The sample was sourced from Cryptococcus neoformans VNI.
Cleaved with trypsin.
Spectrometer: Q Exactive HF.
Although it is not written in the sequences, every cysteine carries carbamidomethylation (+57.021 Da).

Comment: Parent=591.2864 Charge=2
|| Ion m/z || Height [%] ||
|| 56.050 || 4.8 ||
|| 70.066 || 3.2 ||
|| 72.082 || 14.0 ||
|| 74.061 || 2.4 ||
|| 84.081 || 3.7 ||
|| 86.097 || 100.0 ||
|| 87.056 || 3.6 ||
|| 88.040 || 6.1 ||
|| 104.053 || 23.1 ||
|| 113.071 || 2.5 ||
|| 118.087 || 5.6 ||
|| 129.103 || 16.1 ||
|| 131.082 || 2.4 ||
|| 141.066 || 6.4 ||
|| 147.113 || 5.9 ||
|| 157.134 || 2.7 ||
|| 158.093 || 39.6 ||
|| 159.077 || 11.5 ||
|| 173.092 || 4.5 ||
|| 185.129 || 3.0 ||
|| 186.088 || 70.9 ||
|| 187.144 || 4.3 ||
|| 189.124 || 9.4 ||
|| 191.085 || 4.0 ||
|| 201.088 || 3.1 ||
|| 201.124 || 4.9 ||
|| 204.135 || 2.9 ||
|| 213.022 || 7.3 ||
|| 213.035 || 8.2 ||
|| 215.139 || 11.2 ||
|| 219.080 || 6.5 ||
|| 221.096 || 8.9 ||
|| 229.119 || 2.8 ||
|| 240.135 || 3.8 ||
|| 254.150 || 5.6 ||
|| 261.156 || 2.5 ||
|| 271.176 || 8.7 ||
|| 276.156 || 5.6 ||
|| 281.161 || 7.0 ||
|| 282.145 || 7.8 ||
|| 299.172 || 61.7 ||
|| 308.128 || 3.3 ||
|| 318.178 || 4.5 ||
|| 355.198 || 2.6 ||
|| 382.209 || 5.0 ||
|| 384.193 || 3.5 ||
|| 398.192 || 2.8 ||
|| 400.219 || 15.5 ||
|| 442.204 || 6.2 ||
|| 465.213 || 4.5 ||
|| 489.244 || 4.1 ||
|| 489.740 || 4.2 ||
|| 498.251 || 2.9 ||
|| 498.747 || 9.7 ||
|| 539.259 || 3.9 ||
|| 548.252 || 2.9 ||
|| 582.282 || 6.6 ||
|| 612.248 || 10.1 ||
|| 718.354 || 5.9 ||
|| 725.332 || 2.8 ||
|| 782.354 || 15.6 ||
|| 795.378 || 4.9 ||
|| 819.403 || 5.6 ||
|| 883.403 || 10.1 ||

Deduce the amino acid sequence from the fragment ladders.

Precursor at m/z 591.2864 and 2+, hence neutral mass 1180.558 Da.

y series, C-terminal end first, starting from the mass of water plus a proton (19.018):
y1 147.113: +128.095 = K
y2 204.135: +57.022 = G
y3 261.156: +57.021 = G
y4 318.178: +57.022 = G
y5 465.213: +147.035 = M(+15.99)
y6 612.248: +147.035 = M(+15.99)
y7 725.332: +113.084 = L/I
y8 782.354: +57.022 = G
y9 883.403: +101.049 = T
Delta (MH+ - last y): 298.16 = residues not identified by this step

From a start of one proton (1.007), the b ions read from the N-terminal end:
b2 186.088: +185.081 = a gap (could be A + N, or G + Q, in either order)
b3 299.172: +113.084 = L/I
b4 400.219: +101.047 = T

These steps get as far as <185.081>LTGLM[Oxidation]M[Oxidation]GGGK, leaving the gaps open. Each L may be isoleucine.

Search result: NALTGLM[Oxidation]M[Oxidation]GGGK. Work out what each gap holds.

185.081: NA, 185.080 by calculation
The peptide's calculated mass is 1180.558 Da.

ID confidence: 99%
Peak assignments: 147.113 y1, 204.135 y2, 261.156 y3, 318.178 y4, 465.213 y5, 612.248 y6, 725.332 y7, 782.354 y8, 883.403 y9, 442.204 y9++, 498.747 y10++, 186.088 b2, 299.172 b3, 400.219 b4, 129.103 y1-H2O, 548.252 y6-CH4SO, 718.354 y8-CH4SO, 819.403 y9-CH4SO, 489.740 y10-H2O++, 281.161 b3-H2O, 282.145 b3-NH3, 382.209 b4-H2O, 87.056 a1, 158.093 a2, 271.176 a3, 582.282 p-H2O++, 131.082 int(TG-CO), 141.066 int(TG-H2O), 157.134 int(AL-CO), 159.077 int(TG), 185.129 int(AL), 187.144 int(LT-CO), 215.139 int(LT), 74.061 Imm-T, 84.081 Imm-K-NH3, 86.097 Imm-L/I, 104.053 Imm-M